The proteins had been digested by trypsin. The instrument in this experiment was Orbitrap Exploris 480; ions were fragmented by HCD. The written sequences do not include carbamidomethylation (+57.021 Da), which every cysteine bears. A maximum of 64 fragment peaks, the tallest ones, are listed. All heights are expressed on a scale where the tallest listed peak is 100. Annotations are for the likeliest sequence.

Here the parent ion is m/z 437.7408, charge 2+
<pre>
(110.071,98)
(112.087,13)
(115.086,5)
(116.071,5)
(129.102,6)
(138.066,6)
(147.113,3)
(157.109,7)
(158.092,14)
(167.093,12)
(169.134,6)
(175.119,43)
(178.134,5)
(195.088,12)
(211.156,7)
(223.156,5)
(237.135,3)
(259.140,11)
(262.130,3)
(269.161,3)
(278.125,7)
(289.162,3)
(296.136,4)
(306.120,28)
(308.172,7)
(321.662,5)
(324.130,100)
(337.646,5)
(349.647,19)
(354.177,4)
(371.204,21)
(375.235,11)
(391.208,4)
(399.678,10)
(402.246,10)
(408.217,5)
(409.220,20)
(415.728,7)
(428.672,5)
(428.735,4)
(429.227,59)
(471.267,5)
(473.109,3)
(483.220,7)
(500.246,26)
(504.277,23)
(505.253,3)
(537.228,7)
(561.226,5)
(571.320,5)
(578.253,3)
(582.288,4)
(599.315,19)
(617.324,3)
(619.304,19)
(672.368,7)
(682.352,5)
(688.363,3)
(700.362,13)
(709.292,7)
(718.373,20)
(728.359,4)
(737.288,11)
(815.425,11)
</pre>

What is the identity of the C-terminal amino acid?
Arginine, symbol R.

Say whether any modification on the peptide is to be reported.
No reportable modification.

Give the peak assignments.
175.12 -> y1+ +R | 375.24 -> y3+ +VT | 504.28 -> y4+ +E | 619.30 -> y5+ +D | 718.37 -> y6+ +V | 371.20 -> b3+ +RVD | 500.25 -> b4+ +E | 599.32 -> b5+ +V | 700.36 -> b6+ +T | 157.11 -> y1-H2O+ | 158.09 -> y1-NH3+ | 259.14 -> y2-NH3+ | 354.18 -> b3-NH3+ | 483.22 -> b4-NH3+ | 582.29 -> b5-NH3+ | 682.35 -> b6-H2O+ | 571.32 -> a5+ | 672.37 -> a6+ | 428.74 -> precursor-H2O++ | 429.23 -> precursor-NH3++ | 112.09 -> immonium R-NH3

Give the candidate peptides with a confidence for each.
RVDEVTR
Est. probability: 99%

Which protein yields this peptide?
Stage 0 sporulation protein A homolog (GQ588_07915, A0A857DGW4), residues 99 to 105.

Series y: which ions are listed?
y1, y3, y4, y5 and y6.